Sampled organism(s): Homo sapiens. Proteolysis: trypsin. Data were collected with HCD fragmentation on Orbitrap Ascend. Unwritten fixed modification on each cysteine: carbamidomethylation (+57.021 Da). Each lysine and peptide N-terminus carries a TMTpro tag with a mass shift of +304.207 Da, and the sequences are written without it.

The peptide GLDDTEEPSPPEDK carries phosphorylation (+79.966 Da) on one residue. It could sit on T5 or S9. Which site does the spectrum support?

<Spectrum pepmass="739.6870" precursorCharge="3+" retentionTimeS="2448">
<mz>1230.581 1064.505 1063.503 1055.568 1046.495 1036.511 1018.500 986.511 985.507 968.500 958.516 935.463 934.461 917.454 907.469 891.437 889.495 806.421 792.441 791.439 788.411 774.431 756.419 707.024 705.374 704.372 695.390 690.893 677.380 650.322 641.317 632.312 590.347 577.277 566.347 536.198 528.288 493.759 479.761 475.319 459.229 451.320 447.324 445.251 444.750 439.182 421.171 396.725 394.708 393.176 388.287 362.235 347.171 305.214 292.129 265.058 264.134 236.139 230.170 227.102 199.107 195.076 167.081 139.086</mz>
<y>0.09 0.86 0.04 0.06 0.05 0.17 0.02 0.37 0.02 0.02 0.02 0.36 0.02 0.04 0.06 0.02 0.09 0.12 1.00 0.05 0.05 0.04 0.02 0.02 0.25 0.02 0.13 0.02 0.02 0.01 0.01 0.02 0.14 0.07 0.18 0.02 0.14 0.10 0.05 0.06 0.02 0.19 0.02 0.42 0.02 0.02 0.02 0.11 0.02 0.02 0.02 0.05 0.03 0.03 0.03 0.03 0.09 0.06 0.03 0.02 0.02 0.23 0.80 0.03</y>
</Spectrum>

The observation of b5+ at 806.421, b6+ at 935.463 and b7+ at 1064.505 is consistent with S9 and inconsistent with T5. The answer is S9, corresponding to GLDDTEEPS[+79.9663]PPEDK.

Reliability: 99%
Assigned peaks: 199.107 internal-EP-CO, 227.102 internal-EP, 265.058 internal-PS[+79.9663], 305.214 whole tag, 362.235 b1+, 396.725 y4++, 439.182 internal-PPED, 445.251 y5++, 447.324 a2+, 451.320 y1+, 475.319 b2+, 479.761 y6-H3PO4++, 528.288 y7-H3PO4++, 566.347 y2+, 577.277 y7++, 590.347 b3+, 677.380 y3-H2O+, 695.390 y3+, 705.374 b4+, 707.024 precursor-H3PO4+++, 774.431 y4-H2O+, 788.411 b5-H2O+, 792.441 y4+, 806.421 b5+, 889.495 y5+, 907.469 a6+, 917.454 b6-H2O+, 935.463 b6+, 958.516 y6-H3PO4+, 1036.511 a7+, 1046.495 b7-H2O+, 1055.568 y7-H3PO4+, 1064.505 b7+, 1230.581 b9-H3PO4+